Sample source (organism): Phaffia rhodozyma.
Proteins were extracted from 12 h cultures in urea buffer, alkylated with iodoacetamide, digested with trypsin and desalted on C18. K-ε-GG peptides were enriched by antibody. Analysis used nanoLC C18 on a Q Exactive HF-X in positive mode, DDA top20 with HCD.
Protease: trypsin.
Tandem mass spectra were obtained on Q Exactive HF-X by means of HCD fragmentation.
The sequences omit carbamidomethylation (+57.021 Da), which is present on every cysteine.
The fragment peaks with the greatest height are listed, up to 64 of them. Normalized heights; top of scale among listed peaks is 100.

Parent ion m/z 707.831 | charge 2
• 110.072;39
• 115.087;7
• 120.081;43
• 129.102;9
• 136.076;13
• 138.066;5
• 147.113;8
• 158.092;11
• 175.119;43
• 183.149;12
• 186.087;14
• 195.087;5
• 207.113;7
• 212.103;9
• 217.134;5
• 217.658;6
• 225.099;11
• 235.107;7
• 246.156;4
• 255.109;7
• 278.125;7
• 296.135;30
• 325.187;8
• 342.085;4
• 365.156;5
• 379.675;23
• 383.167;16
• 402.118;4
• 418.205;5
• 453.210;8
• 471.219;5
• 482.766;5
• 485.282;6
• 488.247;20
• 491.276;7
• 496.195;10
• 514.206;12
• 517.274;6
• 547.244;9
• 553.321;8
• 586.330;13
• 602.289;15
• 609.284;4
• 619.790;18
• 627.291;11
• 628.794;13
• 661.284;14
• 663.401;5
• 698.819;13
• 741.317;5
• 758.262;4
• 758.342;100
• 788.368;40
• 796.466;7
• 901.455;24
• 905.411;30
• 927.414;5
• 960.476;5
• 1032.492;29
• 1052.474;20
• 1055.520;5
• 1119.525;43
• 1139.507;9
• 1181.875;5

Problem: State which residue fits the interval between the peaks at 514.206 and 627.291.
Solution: Between the peaks lies a gap of 113.085, matching leucine or isoleucine (L/I), for which the residue mass is 113.084.

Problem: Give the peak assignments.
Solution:
m/z 175.119: y1
m/z 488.247: y4
m/z 602.289: y5
m/z 788.368: y6
m/z 901.455: y7
m/z 1032.492: y8
m/z 1119.525: y9
m/z 628.794: y10^2
m/z 296.135: b3
m/z 383.167: b4
m/z 514.206: b5
m/z 627.291: b6
m/z 927.414: b8
m/z 158.092: y1-17
m/z 471.219: y4-17
m/z 619.790: y10-18^2
m/z 278.125: b3-18
m/z 365.156: b4-18
m/z 496.195: b5-18
m/z 609.284: b6-18
m/z 698.819: parent-18^2
m/z 195.087: GH internal
m/z 212.103: NP internal
m/z 225.099: HS internal
m/z 110.072: imm(H)

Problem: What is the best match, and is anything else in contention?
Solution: TGHSMIWNPTDR (very strong)

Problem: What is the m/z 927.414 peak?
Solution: m/z 927.414 is labelled b8, which refers to the first 8 residues (TGHSMIWN), charge 1+.

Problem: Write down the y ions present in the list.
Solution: y1, y4, y5, y6, y7, y8, y9 and y10.

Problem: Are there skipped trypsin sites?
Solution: No site was missed.

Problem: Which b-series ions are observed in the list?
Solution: b3, b4, b5, b6 and b8.